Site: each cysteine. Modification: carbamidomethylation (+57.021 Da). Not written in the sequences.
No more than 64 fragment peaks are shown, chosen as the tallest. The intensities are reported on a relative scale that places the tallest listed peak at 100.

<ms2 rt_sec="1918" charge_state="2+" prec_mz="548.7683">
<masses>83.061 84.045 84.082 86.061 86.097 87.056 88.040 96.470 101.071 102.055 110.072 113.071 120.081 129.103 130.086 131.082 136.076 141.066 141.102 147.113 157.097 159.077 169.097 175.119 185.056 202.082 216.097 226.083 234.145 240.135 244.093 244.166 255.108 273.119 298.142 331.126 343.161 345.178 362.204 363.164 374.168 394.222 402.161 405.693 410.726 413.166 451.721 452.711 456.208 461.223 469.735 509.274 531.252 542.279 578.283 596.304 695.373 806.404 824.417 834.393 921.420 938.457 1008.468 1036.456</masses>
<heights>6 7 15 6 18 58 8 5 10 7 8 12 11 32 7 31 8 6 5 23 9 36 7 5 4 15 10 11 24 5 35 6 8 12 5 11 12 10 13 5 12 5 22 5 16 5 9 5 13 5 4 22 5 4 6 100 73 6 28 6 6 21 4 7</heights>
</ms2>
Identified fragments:
147.113	y1 +K
234.145	y2 +S
362.204	y3 +Q
509.274	y4 +F
596.304	y5 +S
695.373	y6 +V
824.417	y7 +E
938.457	y8 +N
469.735	y8++
159.077	b2 +AS
273.119	b3 +N
402.161	b4 +E
129.103	y1-H2O
130.086	y1-NH3
345.178	y3-NH3
806.404	y7-H2O
461.223	y8-NH3++
1008.468	y9-NH3
141.066	b2-H2O
255.108	b3-H2O
131.082	a2
374.168	a4
202.082	internal SN
216.097	internal QS
226.083	internal NE-H2O
244.093	internal NE
331.126	internal SNE
343.161	internal NEV
363.164	internal SFQ
84.045	immonium E-H2O
84.082	immonium K-NH3
87.056	immonium N
101.071	immonium Q
102.055	immonium E
120.081	immonium F
Ranking:
1) ASNEVSFQSK, high
Molecular formula: C46H73N13O18
Calculated mass: 1095.5197 Da
Mass error: +2.2 ppm
Matched intensity: 77%
Bond coverage: 8 of 9
Peptide ends: one end was not made by the enzyme
Order not fixed by the main ion series: A1-S2

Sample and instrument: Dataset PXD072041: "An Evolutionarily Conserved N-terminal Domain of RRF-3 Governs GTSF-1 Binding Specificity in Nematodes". The study covers Caenorhabditis briggsae and Pristionchus pacificus. The sample: material: whole animals (gravid adults); genotype: wild type; treatment: IgG control (rabbit IgG); time: adult; extract: immunoprecipitation. Proteins were subjected to digestion with trypsin. Spectra were acquired by HCD fragmentation; the instrument was Q Exactive Plus.